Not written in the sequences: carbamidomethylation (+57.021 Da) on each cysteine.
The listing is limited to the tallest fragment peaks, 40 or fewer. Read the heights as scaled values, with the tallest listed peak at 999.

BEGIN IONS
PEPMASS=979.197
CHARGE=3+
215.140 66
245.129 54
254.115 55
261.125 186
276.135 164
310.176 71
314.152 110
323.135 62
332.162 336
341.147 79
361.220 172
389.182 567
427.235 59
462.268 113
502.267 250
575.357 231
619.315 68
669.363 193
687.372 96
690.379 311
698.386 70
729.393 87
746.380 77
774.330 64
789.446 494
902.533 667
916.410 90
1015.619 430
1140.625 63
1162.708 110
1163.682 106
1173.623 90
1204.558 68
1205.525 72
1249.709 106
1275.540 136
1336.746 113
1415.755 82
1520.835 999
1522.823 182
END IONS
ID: ELPFSIGPVSIFQPSSSFIIVDLTSVR (confidence 90%)
Theoretical neutral mass: 2934.5743 Da
Bond coverage: 12 of 26
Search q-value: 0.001
Order not fixed by the main ion series: E1-I6, G7-I11, F12-Q13, P14-S15, S17-F18, S25-R27
Fragment annotation: {"a2": 215.140, "internal-PF": 245.129, "internal-FQ": 276.135, "internal-PFS-H2O": 314.152, "internal-PFS": 332.162, "y3": 361.220, "y4": 462.268, "internal-PFSIG": 502.267, "y5": 575.357, "b6-H2O": 669.363, "b6": 687.372, "y6": 690.379, "y7": 789.446, "y8": 902.533, "y9": 1015.619, "b11": 1140.625, "y11": 1249.709, "y12": 1336.746, "b13": 1415.755, "y14": 1520.835}

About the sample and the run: The biological source of the sample is Danio rerio. Recorded for this sample: material: regenerating mandible tissue. Proteins were digested with trypsin. What were the spectra measured on? Q Exactive HF. Fragment peaks have been charge-reduced to 1+ wherever their charge could be determined.